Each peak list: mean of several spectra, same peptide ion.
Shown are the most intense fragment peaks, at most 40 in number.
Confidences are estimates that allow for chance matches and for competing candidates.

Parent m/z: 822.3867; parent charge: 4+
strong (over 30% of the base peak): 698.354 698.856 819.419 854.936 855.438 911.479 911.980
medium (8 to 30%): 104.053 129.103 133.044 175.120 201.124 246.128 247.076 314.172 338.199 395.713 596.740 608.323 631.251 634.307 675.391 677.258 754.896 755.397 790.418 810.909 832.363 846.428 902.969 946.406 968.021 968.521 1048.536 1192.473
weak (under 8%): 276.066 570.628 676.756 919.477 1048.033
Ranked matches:
#1 MDNSRDLNMDC[Carbamidomethyl]IIAEIKAQYDDVASRSR | 0.99
Chemical formula: C133H220N42O49S3 | Theoretical neutral mass: 3285.5176 Da | Explained intensity: 91% | Cleavages seen: 14 of 27 | Species: Homo sapiens
Peak identities: {"Imm-M": 104.05, "Imm-C(cam)": 133.04, "y1": 175.12, "b2": 247.08, "internal DC[Carbamidomethyl]": 276.07, "internal IAE": 314.17, "y6++": 338.20, "y7++": 395.71, "b10++": 596.74, "y11++": 634.31, "y6": 675.39, "b11++": 676.76, "b11++ M+1": 677.26, "y12++": 698.35, "y12++ M+1": 698.86, "y13++": 754.90, "y13++ M+1": 755.40, "y7": 790.42, "y14-NH3++": 810.91, "y14++": 819.42, "b7": 832.36, "y15-NH3++": 846.43, "y15++": 854.94, "y15++ M+1": 855.44, "y16-NH3++": 902.97, "y16++": 911.48, "y16++ M+1": 911.98, "b8": 946.41, "y17++": 968.02, "y17++ M+1": 968.52, "y18++": 1048.03, "y18++ M+1": 1048.54, "b10": 1192.47}

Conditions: The sample analysed here came from Homo sapiens. MS2 fragmentation method: HCD.